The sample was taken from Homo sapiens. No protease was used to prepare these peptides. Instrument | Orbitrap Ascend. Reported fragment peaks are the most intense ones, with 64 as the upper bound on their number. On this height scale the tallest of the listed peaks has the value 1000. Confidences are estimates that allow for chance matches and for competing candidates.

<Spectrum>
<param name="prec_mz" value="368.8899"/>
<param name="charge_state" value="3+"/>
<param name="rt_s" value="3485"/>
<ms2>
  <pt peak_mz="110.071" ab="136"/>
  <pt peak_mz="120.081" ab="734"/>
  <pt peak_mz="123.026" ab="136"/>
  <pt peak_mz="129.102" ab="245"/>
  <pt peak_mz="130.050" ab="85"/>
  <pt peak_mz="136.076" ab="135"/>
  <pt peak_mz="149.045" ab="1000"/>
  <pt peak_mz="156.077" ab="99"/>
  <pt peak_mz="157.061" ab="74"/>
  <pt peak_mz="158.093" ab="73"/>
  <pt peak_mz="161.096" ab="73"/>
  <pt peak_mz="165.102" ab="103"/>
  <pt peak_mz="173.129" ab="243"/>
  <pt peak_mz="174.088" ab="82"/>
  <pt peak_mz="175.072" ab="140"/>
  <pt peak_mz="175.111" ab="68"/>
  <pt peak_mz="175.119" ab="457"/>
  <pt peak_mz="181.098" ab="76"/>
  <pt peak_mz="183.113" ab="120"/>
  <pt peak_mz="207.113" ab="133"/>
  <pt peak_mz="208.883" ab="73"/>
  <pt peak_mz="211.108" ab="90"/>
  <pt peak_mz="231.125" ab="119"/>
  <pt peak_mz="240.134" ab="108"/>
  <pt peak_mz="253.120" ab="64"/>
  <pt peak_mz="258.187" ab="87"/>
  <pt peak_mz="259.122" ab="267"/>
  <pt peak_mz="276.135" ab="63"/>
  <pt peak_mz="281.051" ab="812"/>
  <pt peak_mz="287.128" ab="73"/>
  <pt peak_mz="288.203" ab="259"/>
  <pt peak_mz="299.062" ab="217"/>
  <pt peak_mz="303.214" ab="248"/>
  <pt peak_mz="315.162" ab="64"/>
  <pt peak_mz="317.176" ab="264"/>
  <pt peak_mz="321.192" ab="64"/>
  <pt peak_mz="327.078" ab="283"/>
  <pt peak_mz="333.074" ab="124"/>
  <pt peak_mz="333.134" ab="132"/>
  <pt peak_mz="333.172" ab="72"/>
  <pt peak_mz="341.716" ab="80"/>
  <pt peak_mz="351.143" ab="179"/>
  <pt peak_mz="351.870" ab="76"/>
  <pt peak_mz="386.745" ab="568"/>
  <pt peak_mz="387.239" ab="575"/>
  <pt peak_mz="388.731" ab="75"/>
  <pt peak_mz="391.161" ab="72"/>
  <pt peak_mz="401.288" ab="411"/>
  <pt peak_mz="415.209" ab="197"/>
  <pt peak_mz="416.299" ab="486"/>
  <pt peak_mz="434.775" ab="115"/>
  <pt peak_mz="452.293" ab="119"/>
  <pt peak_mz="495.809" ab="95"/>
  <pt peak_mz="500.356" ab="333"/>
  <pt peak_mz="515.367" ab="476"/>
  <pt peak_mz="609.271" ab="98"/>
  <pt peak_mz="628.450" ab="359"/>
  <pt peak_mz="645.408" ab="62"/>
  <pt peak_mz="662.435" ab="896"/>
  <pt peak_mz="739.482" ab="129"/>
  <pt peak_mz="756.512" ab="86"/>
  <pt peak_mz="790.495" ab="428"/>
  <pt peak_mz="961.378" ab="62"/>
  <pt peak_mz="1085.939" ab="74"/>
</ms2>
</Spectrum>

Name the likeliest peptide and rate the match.
1. NSIQFVIKR [near certain]

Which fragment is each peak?
175.119 → y1
303.214 → y2
416.299 → y3
515.367 → y4
258.187 → y4++
662.435 → y5
790.495 → y6
452.293 → y7++
495.809 → y8++
158.093 → y1-NH3
645.408 → y5-NH3
387.239 → y6-NH3++
174.088 → a2
120.081 → F immonium

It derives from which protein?
General transcription factor II-I repeat domain-containing protein 1 (GTF2IRD1, Q9UHL9), residues 631 to 639.

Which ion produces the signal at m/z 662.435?
m/z 662.435 is assigned as y5, that is, the last 5 residues (FVIKR), charge 1+.

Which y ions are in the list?
y1, y2, y3, y4, y5, y6, y7 and y8.

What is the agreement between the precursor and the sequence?
m/z calculated: 368.8890. Resulting error: +2.5 ppm.